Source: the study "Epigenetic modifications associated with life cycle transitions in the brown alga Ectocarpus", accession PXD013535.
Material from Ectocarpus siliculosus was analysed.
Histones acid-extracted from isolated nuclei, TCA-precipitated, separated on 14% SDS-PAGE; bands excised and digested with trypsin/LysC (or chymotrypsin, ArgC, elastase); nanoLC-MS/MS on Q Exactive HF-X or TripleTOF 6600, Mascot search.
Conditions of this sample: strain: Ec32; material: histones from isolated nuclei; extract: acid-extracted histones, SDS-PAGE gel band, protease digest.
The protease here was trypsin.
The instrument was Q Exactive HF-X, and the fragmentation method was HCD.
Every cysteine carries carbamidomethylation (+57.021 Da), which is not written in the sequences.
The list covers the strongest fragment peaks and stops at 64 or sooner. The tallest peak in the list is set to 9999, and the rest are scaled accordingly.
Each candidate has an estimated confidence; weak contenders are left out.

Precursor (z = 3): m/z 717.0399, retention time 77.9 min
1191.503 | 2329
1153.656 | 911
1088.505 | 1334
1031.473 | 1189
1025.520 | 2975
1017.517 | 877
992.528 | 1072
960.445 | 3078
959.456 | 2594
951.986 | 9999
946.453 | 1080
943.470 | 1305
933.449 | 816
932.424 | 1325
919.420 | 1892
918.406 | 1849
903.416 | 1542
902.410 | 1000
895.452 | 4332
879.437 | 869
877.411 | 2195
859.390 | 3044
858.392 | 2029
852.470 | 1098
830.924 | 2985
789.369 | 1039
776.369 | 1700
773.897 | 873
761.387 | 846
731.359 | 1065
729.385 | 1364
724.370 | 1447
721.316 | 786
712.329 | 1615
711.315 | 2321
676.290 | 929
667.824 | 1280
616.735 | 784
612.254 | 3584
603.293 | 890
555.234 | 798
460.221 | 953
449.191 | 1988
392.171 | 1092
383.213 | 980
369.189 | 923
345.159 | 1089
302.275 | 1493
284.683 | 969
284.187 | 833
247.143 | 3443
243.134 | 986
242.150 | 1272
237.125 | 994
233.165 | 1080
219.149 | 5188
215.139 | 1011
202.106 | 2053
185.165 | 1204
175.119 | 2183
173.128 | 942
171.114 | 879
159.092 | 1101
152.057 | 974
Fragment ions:
y1	175.119
y3	383.213
y6	776.369
y7	877.411
y11^2	667.824
y12^2	724.370
y13^2	773.897
y14^2	830.924
y15^2	895.452
y16^2	951.986
y17^2	1025.520
b2	247.143
y8-17	959.456
b16-18^2	943.470
a2	219.149
int LE-28	215.139
int LE	243.134
Best match: VFLENVIRDSVTYTEHAR
Reliability: 0.99
Could also be: none
Mods: none
Chemical formula: C95H149N27O30
Calculated monoisotopic mass: 2148.0964 Da
Error: +0.7 ppm
Matched intensity: 42%
Bond coverage: 11 of 17
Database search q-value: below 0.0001
Residues the ladder does not order: R8-V11, Y13-E15, H16-A17